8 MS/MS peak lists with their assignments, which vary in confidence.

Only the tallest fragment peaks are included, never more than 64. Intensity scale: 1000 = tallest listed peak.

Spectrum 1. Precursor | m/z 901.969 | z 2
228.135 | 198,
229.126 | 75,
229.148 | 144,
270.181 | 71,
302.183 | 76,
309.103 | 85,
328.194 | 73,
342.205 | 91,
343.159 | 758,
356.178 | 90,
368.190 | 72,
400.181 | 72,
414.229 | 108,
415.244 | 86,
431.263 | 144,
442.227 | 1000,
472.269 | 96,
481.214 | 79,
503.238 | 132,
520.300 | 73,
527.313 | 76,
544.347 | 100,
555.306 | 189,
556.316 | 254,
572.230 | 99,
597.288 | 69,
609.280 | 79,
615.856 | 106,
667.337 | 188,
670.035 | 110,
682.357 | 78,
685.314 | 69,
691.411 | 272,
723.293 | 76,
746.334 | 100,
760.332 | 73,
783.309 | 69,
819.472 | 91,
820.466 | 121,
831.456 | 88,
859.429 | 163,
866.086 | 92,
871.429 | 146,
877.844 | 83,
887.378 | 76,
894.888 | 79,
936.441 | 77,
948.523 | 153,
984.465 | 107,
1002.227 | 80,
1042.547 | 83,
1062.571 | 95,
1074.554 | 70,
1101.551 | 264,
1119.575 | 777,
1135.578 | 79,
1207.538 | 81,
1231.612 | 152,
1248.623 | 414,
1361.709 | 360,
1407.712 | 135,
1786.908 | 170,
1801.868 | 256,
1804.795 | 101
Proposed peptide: NDLVISDGSSLEDLVVK 60%
Peak identities:
228.135 | 198 (unassigned),
229.126 | 75 (unassigned),
229.148 | 144 (unassigned),
270.181 | 71 (unassigned),
302.183 | 76 (unassigned),
309.103 | 85 (unassigned),
328.194 | 73 (unassigned),
342.205 | 91 (unassigned),
343.159 | 758 (b3),
356.178 | 90 (unassigned),
368.190 | 72 (unassigned),
400.181 | 72 (unassigned),
414.229 | 108 (a4),
415.244 | 86 (unassigned),
431.263 | 144 (unassigned),
442.227 | 1000 (b4),
472.269 | 96 (unassigned),
481.214 | 79 (unassigned),
503.238 | 132 (unassigned),
520.300 | 73 (unassigned),
527.313 | 76 (a5),
544.347 | 100 (unassigned),
555.306 | 189 (b5),
556.316 | 254 (unassigned),
572.230 | 99 (unassigned),
597.288 | 69 (unassigned),
609.280 | 79 (unassigned),
615.856 | 106 (unassigned),
667.337 | 188 (unassigned),
670.035 | 110 (unassigned),
682.357 | 78 (unassigned),
685.314 | 69 (unassigned),
691.411 | 272 (unassigned),
723.293 | 76 (unassigned),
746.334 | 100 (unassigned),
760.332 | 73 (unassigned),
783.309 | 69 (unassigned),
819.472 | 91 (unassigned),
820.466 | 121 (unassigned),
831.456 | 88 (unassigned),
859.429 | 163 (unassigned),
866.086 | 92 (unassigned),
871.429 | 146 (unassigned),
877.844 | 83 (unassigned),
887.378 | 76 (unassigned),
894.888 | 79 (unassigned),
936.441 | 77 (unassigned),
948.523 | 153 (unassigned),
984.465 | 107 (unassigned),
1002.227 | 80 (unassigned),
1042.547 | 83 (unassigned),
1062.571 | 95 (unassigned),
1074.554 | 70 (unassigned),
1101.551 | 264 (unassigned),
1119.575 | 777 (unassigned),
1135.578 | 79 (unassigned),
1207.538 | 81 (unassigned),
1231.612 | 152 (unassigned),
1248.623 | 414 (y12),
1361.709 | 360 (y13),
1407.712 | 135 (unassigned),
1786.908 | 170 (unassigned),
1801.868 | 256 (unassigned),
1804.795 | 101 (unassigned)

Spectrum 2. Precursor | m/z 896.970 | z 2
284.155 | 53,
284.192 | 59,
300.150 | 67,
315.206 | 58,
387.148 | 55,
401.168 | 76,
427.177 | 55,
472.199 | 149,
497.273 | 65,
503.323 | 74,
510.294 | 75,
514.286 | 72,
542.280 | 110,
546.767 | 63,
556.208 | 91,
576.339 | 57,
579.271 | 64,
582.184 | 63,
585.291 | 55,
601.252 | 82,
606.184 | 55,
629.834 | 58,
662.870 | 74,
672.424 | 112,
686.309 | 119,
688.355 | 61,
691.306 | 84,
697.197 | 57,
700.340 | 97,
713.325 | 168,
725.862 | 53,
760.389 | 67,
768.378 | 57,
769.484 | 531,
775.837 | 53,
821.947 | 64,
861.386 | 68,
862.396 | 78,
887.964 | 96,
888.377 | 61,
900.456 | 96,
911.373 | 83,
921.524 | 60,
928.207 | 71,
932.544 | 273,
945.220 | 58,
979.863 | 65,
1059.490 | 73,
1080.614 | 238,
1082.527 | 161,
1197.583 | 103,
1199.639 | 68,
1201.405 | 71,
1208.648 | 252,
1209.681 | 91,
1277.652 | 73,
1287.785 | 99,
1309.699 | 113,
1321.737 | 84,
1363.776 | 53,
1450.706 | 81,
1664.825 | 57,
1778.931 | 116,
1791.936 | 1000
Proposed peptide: GDIDALEFYPGLLLEK 90%
Peak identities:
284.155 | 53 (unassigned),
284.192 | 59 (unassigned),
300.150 | 67 (unassigned),
315.206 | 58 (unassigned),
387.148 | 55 (unassigned),
401.168 | 76 (b4),
427.177 | 55 (unassigned),
472.199 | 149 (b5),
497.273 | 65 (unassigned),
503.323 | 74 (unassigned),
510.294 | 75 (unassigned),
514.286 | 72 (unassigned),
542.280 | 110 (unassigned),
546.767 | 63 (unassigned),
556.208 | 91 (unassigned),
576.339 | 57 (unassigned),
579.271 | 64 (unassigned),
582.184 | 63 (unassigned),
585.291 | 55 (b6),
601.252 | 82 (unassigned),
606.184 | 55 (unassigned),
629.834 | 58 (unassigned),
662.870 | 74 (unassigned),
672.424 | 112 (y6),
686.309 | 119 (unassigned),
688.355 | 61 (unassigned),
691.306 | 84 (unassigned),
697.197 | 57 (unassigned),
700.340 | 97 (unassigned),
713.325 | 168 (unassigned),
725.862 | 53 (unassigned),
760.389 | 67 (unassigned),
768.378 | 57 (unassigned),
769.484 | 531 (y7),
775.837 | 53 (unassigned),
821.947 | 64 (unassigned),
861.386 | 68 (b8),
862.396 | 78 (unassigned),
887.964 | 96 (parent-H2O++),
888.377 | 61 (unassigned),
900.456 | 96 (unassigned),
911.373 | 83 (unassigned),
921.524 | 60 (unassigned),
928.207 | 71 (unassigned),
932.544 | 273 (y8),
945.220 | 58 (unassigned),
979.863 | 65 (unassigned),
1059.490 | 73 (unassigned),
1080.614 | 238 (unassigned),
1082.527 | 161 (unassigned),
1197.583 | 103 (unassigned),
1199.639 | 68 (unassigned),
1201.405 | 71 (unassigned),
1208.648 | 252 (y10),
1209.681 | 91 (unassigned),
1277.652 | 73 (unassigned),
1287.785 | 99 (unassigned),
1309.699 | 113 (unassigned),
1321.737 | 84 (y11),
1363.776 | 53 (unassigned),
1450.706 | 81 (unassigned),
1664.825 | 57 (unassigned),
1778.931 | 116 (unassigned),
1791.936 | 1000 (unassigned)

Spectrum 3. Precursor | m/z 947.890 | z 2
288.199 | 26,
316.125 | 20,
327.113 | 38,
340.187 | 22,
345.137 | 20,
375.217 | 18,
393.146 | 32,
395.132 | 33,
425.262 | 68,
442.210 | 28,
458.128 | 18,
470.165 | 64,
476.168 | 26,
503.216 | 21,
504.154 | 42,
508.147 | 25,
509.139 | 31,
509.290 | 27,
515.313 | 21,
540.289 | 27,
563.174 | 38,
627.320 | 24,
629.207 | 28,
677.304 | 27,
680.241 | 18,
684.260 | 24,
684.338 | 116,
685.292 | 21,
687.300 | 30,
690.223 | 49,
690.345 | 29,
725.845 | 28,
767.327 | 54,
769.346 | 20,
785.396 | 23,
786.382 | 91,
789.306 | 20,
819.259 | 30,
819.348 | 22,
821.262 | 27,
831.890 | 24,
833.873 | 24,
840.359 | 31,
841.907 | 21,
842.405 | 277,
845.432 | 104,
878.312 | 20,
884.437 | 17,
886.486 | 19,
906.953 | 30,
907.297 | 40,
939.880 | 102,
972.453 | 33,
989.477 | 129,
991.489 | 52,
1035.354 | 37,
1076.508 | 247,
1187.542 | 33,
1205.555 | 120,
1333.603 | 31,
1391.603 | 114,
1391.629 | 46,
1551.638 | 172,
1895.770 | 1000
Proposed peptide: C[Pyro-carbamidomethyl]SLC[Carbamidomethyl]GEESFGTGSDHLR 70%
Peak identities:
288.199 | 26 (y2),
316.125 | 20 (unassigned),
327.113 | 38 (unassigned),
340.187 | 22 (unassigned),
345.137 | 20 (unassigned),
375.217 | 18 (unassigned),
393.146 | 32 (unassigned),
395.132 | 33 (unassigned),
425.262 | 68 (y3),
442.210 | 28 (unassigned),
458.128 | 18 (unassigned),
470.165 | 64 (unassigned),
476.168 | 26 (unassigned),
503.216 | 21 (unassigned),
504.154 | 42 (b4),
508.147 | 25 (unassigned),
509.139 | 31 (unassigned),
509.290 | 27 (unassigned),
515.313 | 21 (unassigned),
540.289 | 27 (y4),
563.174 | 38 (unassigned),
627.320 | 24 (y5),
629.207 | 28 (unassigned),
677.304 | 27 (unassigned),
680.241 | 18 (unassigned),
684.260 | 24 (unassigned),
684.338 | 116 (y6),
685.292 | 21 (unassigned),
687.300 | 30 (y13-H2O++),
690.223 | 49 (b6),
690.345 | 29 (unassigned),
725.845 | 28 (unassigned),
767.327 | 54 (y14-H2O++),
769.346 | 20 (unassigned),
785.396 | 23 (y7),
786.382 | 91 (unassigned),
789.306 | 20 (unassigned),
819.259 | 30 (b7),
819.348 | 22 (unassigned),
821.262 | 27 (unassigned),
831.890 | 24 (unassigned),
833.873 | 24 (unassigned),
840.359 | 31 (unassigned),
841.907 | 21 (unassigned),
842.405 | 277 (y8),
845.432 | 104 (unassigned),
878.312 | 20 (unassigned),
884.437 | 17 (unassigned),
886.486 | 19 (unassigned),
906.953 | 30 (unassigned),
907.297 | 40 (unassigned),
939.880 | 102 (unassigned),
972.453 | 33 (y9-NH3),
989.477 | 129 (y9),
991.489 | 52 (unassigned),
1035.354 | 37 (b9-H2O),
1076.508 | 247 (y10),
1187.542 | 33 (y11-H2O),
1205.555 | 120 (y11),
1333.603 | 31 (unassigned),
1391.603 | 114 (unassigned),
1391.629 | 46 (y13),
1551.638 | 172 (y14),
1895.770 | 1000 (unassigned)

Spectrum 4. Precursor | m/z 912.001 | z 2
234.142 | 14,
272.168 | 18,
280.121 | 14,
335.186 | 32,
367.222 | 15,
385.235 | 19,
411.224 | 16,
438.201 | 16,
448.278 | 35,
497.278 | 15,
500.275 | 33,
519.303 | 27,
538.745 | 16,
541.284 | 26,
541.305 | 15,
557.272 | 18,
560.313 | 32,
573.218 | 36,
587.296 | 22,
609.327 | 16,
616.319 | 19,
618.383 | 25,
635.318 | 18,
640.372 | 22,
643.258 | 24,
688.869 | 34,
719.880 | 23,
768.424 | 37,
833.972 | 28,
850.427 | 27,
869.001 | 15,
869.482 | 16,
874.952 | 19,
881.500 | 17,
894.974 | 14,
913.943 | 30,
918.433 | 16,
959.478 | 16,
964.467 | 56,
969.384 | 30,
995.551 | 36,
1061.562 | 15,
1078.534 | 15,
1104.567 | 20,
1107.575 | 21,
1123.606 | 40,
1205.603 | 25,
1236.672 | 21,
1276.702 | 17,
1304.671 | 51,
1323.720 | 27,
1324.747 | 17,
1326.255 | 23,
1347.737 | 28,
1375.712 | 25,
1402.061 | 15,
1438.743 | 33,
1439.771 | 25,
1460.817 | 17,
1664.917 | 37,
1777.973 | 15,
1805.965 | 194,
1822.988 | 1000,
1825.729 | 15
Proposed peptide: unknown

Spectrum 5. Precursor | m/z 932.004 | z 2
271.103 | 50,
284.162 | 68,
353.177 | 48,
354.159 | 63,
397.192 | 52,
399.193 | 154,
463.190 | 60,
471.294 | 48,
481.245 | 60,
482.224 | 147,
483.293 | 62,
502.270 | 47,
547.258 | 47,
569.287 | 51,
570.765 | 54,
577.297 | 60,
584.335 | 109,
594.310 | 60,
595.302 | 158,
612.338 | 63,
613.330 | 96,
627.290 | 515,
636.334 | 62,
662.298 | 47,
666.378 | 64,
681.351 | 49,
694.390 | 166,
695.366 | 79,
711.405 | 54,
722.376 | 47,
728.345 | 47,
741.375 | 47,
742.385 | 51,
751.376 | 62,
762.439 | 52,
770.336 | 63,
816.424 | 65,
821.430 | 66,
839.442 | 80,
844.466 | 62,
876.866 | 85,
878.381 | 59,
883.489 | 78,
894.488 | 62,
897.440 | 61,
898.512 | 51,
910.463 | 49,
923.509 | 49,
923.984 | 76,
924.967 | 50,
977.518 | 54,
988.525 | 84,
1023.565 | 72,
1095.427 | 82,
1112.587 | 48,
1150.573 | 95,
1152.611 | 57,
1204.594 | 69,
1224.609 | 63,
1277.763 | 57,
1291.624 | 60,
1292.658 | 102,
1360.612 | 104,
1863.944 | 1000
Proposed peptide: QIQELVEAIVLPMN[Deamidated]HK 45%
Peak identities:
271.103 | 50 (unassigned),
284.162 | 68 (unassigned),
353.177 | 48 (b3-NH3),
354.159 | 63 (unassigned),
397.192 | 52 (unassigned),
399.193 | 154 (y3),
463.190 | 60 (unassigned),
471.294 | 48 (unassigned),
481.245 | 60 (b4-H2O),
482.224 | 147 (b4-NH3),
483.293 | 62 (unassigned),
502.270 | 47 (unassigned),
547.258 | 47 (unassigned),
569.287 | 51 (unassigned),
570.765 | 54 (unassigned),
577.297 | 60 (unassigned),
584.335 | 109 (a5),
594.310 | 60 (unassigned),
595.302 | 158 (b5-NH3),
612.338 | 63 (b5),
613.330 | 96 (unassigned),
627.290 | 515 (y5),
636.334 | 62 (unassigned),
662.298 | 47 (unassigned),
666.378 | 64 (unassigned),
681.351 | 49 (unassigned),
694.390 | 166 (b6-NH3),
695.366 | 79 (unassigned),
711.405 | 54 (b6),
722.376 | 47 (unassigned),
728.345 | 47 (unassigned),
741.375 | 47 (unassigned),
742.385 | 51 (unassigned),
751.376 | 62 (unassigned),
762.439 | 52 (unassigned),
770.336 | 63 (unassigned),
816.424 | 65 (unassigned),
821.430 | 66 (unassigned),
839.442 | 80 (y7),
844.466 | 62 (unassigned),
876.866 | 85 (unassigned),
878.381 | 59 (unassigned),
883.489 | 78 (unassigned),
894.488 | 62 (unassigned),
897.440 | 61 (unassigned),
898.512 | 51 (unassigned),
910.463 | 49 (unassigned),
923.509 | 49 (parent-NH3++),
923.984 | 76 (unassigned),
924.967 | 50 (unassigned),
977.518 | 54 (unassigned),
988.525 | 84 (unassigned),
1023.565 | 72 (y9),
1095.427 | 82 (unassigned),
1112.587 | 48 (unassigned),
1150.573 | 95 (unassigned),
1152.611 | 57 (y10),
1204.594 | 69 (unassigned),
1224.609 | 63 (unassigned),
1277.763 | 57 (unassigned),
1291.624 | 60 (unassigned),
1292.658 | 102 (unassigned),
1360.612 | 104 (unassigned),
1863.944 | 1000 (unassigned)

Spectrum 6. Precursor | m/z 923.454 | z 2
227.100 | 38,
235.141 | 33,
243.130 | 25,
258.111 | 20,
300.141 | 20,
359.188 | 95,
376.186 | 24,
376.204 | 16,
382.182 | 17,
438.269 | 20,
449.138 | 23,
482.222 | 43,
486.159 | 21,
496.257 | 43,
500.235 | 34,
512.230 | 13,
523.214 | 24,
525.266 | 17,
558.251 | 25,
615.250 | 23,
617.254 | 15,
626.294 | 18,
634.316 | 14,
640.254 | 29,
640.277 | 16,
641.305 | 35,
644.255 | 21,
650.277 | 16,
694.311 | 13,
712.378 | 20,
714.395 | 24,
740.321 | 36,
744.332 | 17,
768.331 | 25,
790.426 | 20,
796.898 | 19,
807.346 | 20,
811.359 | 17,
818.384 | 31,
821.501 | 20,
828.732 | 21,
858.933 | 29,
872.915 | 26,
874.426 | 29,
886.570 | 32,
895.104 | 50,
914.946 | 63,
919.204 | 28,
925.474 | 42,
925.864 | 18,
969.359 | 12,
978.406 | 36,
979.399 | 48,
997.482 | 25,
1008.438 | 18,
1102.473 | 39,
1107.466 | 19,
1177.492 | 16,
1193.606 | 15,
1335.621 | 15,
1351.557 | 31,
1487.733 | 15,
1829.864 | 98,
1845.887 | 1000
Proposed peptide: ELQELVQYPVEHPDK with a sodium ion in place of a proton (+21.982 Da); the site is not settled 35%
Peak identities:
227.100 | 38 (unassigned),
235.141 | 33 (unassigned),
243.130 | 25 (b2),
258.111 | 20 (unassigned),
300.141 | 20 (unassigned),
359.188 | 95 (y3),
376.186 | 24 (unassigned),
376.204 | 16 (unassigned),
382.182 | 17 (unassigned),
438.269 | 20 (unassigned),
449.138 | 23 (unassigned),
482.222 | 43 (b4-H2O),
486.159 | 21 (unassigned),
496.257 | 43 (y4),
500.235 | 34 (b4),
512.230 | 13 (unassigned),
523.214 | 24 (unassigned),
525.266 | 17 (unassigned),
558.251 | 25 (unassigned),
615.250 | 23 (unassigned),
617.254 | 15 (unassigned),
626.294 | 18 (unassigned),
634.316 | 14 (unassigned),
640.254 | 29 (unassigned),
640.277 | 16 (unassigned),
641.305 | 35 (unassigned),
644.255 | 21 (unassigned),
650.277 | 16 (unassigned),
694.311 | 13 (unassigned),
712.378 | 20 (b6),
714.395 | 24 (unassigned),
740.321 | 36 (unassigned),
744.332 | 17 (unassigned),
768.331 | 25 (unassigned),
790.426 | 20 (unassigned),
796.898 | 19 (unassigned),
807.346 | 20 (unassigned),
811.359 | 17 (unassigned),
818.384 | 31 (unassigned),
821.501 | 20 (unassigned),
828.732 | 21 (unassigned),
858.933 | 29 (y14++),
872.915 | 26 (unassigned),
874.426 | 29 (unassigned),
886.570 | 32 (unassigned),
895.104 | 50 (unassigned),
914.946 | 63 (parent-NH3++),
919.204 | 28 (unassigned),
925.474 | 42 (unassigned),
925.864 | 18 (unassigned),
969.359 | 12 (unassigned),
978.406 | 36 (unassigned),
979.399 | 48 (unassigned),
997.482 | 25 (unassigned),
1008.438 | 18 (unassigned),
1102.473 | 39 (unassigned),
1107.466 | 19 (unassigned),
1177.492 | 16 (unassigned),
1193.606 | 15 (unassigned),
1335.621 | 15 (unassigned),
1351.557 | 31 (unassigned),
1487.733 | 15 (b12),
1829.864 | 98 (unassigned),
1845.887 | 1000 (parent)

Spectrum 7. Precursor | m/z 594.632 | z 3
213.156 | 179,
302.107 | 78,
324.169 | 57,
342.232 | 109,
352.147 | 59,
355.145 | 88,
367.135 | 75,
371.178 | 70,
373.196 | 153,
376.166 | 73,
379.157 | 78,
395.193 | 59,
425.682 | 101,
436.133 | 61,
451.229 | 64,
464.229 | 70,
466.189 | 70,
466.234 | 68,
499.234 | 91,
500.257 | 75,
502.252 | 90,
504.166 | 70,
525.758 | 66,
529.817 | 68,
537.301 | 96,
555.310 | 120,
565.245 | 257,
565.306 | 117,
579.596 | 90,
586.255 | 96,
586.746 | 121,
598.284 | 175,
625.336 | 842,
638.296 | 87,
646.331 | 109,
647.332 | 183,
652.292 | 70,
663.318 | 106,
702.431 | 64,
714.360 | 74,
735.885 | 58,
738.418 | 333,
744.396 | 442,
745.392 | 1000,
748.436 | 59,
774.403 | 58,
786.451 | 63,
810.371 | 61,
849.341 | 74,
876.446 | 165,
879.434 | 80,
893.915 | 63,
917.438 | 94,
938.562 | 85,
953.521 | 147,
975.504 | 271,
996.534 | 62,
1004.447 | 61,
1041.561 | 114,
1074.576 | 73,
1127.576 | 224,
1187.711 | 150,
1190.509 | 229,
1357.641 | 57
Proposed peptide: YLNTYSSGSAIAEHLR 70%
Peak identities:
213.156 | 179 (unassigned),
302.107 | 78 (unassigned),
324.169 | 57 (unassigned),
342.232 | 109 (unassigned),
352.147 | 59 (unassigned),
355.145 | 88 (unassigned),
367.135 | 75 (unassigned),
371.178 | 70 (unassigned),
373.196 | 153 (unassigned),
376.166 | 73 (unassigned),
379.157 | 78 (unassigned),
395.193 | 59 (unassigned),
425.682 | 101 (unassigned),
436.133 | 61 (unassigned),
451.229 | 64 (unassigned),
464.229 | 70 (unassigned),
466.189 | 70 (unassigned),
466.234 | 68 (unassigned),
499.234 | 91 (unassigned),
500.257 | 75 (unassigned),
502.252 | 90 (unassigned),
504.166 | 70 (unassigned),
525.758 | 66 (unassigned),
529.817 | 68 (unassigned),
537.301 | 96 (unassigned),
555.310 | 120 (unassigned),
565.245 | 257 (unassigned),
565.306 | 117 (unassigned),
579.596 | 90 (unassigned),
586.255 | 96 (unassigned),
586.746 | 121 (unassigned),
598.284 | 175 (unassigned),
625.336 | 842 (y5),
638.296 | 87 (unassigned),
646.331 | 109 (unassigned),
647.332 | 183 (unassigned),
652.292 | 70 (unassigned),
663.318 | 106 (unassigned),
702.431 | 64 (unassigned),
714.360 | 74 (unassigned),
735.885 | 58 (unassigned),
738.418 | 333 (y6),
744.396 | 442 (unassigned),
745.392 | 1000 (unassigned),
748.436 | 59 (unassigned),
774.403 | 58 (unassigned),
786.451 | 63 (unassigned),
810.371 | 61 (unassigned),
849.341 | 74 (unassigned),
876.446 | 165 (unassigned),
879.434 | 80 (unassigned),
893.915 | 63 (unassigned),
917.438 | 94 (unassigned),
938.562 | 85 (unassigned),
953.521 | 147 (y9),
975.504 | 271 (unassigned),
996.534 | 62 (unassigned),
1004.447 | 61 (unassigned),
1041.561 | 114 (unassigned),
1074.576 | 73 (unassigned),
1127.576 | 224 (y11),
1187.711 | 150 (unassigned),
1190.509 | 229 (unassigned),
1357.641 | 57 (b13)

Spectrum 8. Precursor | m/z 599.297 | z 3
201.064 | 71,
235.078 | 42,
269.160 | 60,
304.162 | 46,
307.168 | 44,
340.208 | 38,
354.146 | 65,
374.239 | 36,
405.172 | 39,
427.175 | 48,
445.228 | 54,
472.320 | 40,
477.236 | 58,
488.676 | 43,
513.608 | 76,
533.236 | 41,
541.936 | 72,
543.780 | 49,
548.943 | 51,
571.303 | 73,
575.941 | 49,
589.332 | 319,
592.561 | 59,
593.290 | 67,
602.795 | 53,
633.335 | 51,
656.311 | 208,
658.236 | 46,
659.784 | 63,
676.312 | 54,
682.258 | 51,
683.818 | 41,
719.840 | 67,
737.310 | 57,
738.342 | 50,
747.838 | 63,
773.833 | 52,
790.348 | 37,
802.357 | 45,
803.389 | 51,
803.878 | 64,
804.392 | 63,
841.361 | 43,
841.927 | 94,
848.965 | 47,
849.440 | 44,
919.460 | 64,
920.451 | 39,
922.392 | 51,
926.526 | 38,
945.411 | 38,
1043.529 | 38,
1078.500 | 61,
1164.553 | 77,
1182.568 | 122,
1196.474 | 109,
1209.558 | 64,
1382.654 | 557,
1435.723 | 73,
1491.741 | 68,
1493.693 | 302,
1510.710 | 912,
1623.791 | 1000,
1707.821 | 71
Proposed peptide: ATLQAEQLSNELATER with a sodium ion in place of a proton (+21.982 Da) (unlocalised) 90%
Peak identities:
201.064 | 71 (unassigned),
235.078 | 42 (unassigned),
269.160 | 60 (unassigned),
304.162 | 46 (y2),
307.168 | 44 (unassigned),
340.208 | 38 (unassigned),
354.146 | 65 (unassigned),
374.239 | 36 (unassigned),
405.172 | 39 (unassigned),
427.175 | 48 (unassigned),
445.228 | 54 (unassigned),
472.320 | 40 (unassigned),
477.236 | 58 (unassigned),
488.676 | 43 (unassigned),
513.608 | 76 (unassigned),
533.236 | 41 (unassigned),
541.936 | 72 (y14+++),
543.780 | 49 (unassigned),
548.943 | 51 (unassigned),
571.303 | 73 (unassigned),
575.941 | 49 (unassigned),
589.332 | 319 (y5),
592.561 | 59 (unassigned),
593.290 | 67 (parent-H2O+++),
602.795 | 53 (unassigned),
633.335 | 51 (unassigned),
656.311 | 208 (y11++),
658.236 | 46 (unassigned),
659.784 | 63 (unassigned),
676.312 | 54 (unassigned),
682.258 | 51 (unassigned),
683.818 | 41 (unassigned),
719.840 | 67 (unassigned),
737.310 | 57 (unassigned),
738.342 | 50 (unassigned),
747.838 | 63 (unassigned),
773.833 | 52 (unassigned),
790.348 | 37 (unassigned),
802.357 | 45 (unassigned),
803.389 | 51 (y14-H2O++),
803.878 | 64 (unassigned),
804.392 | 63 (unassigned),
841.361 | 43 (unassigned),
841.927 | 94 (unassigned),
848.965 | 47 (unassigned),
849.440 | 44 (unassigned),
919.460 | 64 (unassigned),
920.451 | 39 (unassigned),
922.392 | 51 (unassigned),
926.526 | 38 (unassigned),
945.411 | 38 (unassigned),
1043.529 | 38 (unassigned),
1078.500 | 61 (unassigned),
1164.553 | 77 (unassigned),
1182.568 | 122 (unassigned),
1196.474 | 109 (unassigned),
1209.558 | 64 (unassigned),
1382.654 | 557 (y12),
1435.723 | 73 (unassigned),
1491.741 | 68 (unassigned),
1493.693 | 302 (y13-NH3),
1510.710 | 912 (y13),
1623.791 | 1000 (y14),
1707.821 | 71 (y15-NH3)

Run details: Material from Mus musculus was analysed. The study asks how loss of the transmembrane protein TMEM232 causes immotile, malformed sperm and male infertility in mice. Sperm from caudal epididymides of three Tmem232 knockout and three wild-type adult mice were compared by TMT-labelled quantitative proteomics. Proteins were subjected to digestion with trypsin. The peptides were measured on timsTOF Pro. Multiply charged fragments may be listed at their singly charged m/z, since the data were charge-deconvoluted.